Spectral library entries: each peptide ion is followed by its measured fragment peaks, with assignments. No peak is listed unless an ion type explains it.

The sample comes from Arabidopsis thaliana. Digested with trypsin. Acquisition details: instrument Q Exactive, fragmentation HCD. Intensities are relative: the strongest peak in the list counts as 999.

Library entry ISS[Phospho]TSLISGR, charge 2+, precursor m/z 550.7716
[173.13, 511] a2,
[175.12, 130] y1,
[201.12, 590] b2,
[232.14, 164] y2,
[270.14, 108] b3-H3PO4,
[319.17, 999] y3,
[350.11, 69] b3-H2O,
[371.19, 180] b4-H3PO4,
[401.72, 438] y8-H3PO4++,
[432.26, 973] y4,
[445.24, 731] y9-H3PO4++,
[494.23, 172] y9++,
[541.77, 140] prec-H2O++,
[545.34, 527] y5,
[632.37, 749] y6,
[733.42, 402] y7,
[802.44, 676] y8-H3PO4,
[889.47, 921] y9-H3PO4,
[900.42, 485] y8,
[987.45, 485] y9
Estimated confidence: 99%

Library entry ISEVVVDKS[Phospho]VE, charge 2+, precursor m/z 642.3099
[148.06, 806] y1,
[171.15, 113] int. VV-CO,
[173.13, 429] a2,
[183.11, 411] b2-H2O,
[199.07, 139] int. SE-H2O,
[199.14, 121] int. VV,
[201.12, 875] b2,
[217.08, 242] int. SE,
[229.12, 159] y2-H2O,
[244.13, 517] int. DK,
[312.16, 999] b3-H2O,
[314.17, 103] int. VVD,
[316.15, 619] y3-H3PO4,
[328.19, 125] int. EVV,
[330.17, 843] b3,
[343.20, 339] int. VDK,
[401.24, 350] a4,
[415.22, 424] int. SEVV,
[429.23, 662] b4,
[442.27, 267] int. VVDK,
[444.25, 140] y4-H3PO4,
[470.26, 157] b9-H3PO4++,
[500.31, 144] a5,
[510.29, 89] b5-H2O,
[519.80, 113] b10-H3PO4++,
[528.30, 391] b5,
[542.22, 147] y4,
[559.27, 330] y5-H3PO4,
[593.32, 790] prec-H3PO4++,
[627.37, 115] b6,
[657.25, 572] y5,
[658.34, 547] y6-H3PO4,
[756.32, 949] y6,
[757.41, 664] y7-H3PO4,
[855.39, 940] y7,
[856.48, 203] y8-H3PO4,
[939.51, 436] b9-H3PO4,
[954.45, 340] y8,
[985.52, 234] y9-H3PO4,
[1038.59, 449] b10-H3PO4,
[1072.55, 277] y10-H3PO4,
[1083.49, 185] y9,
[1170.52, 251] y10
Estimated confidence: 99%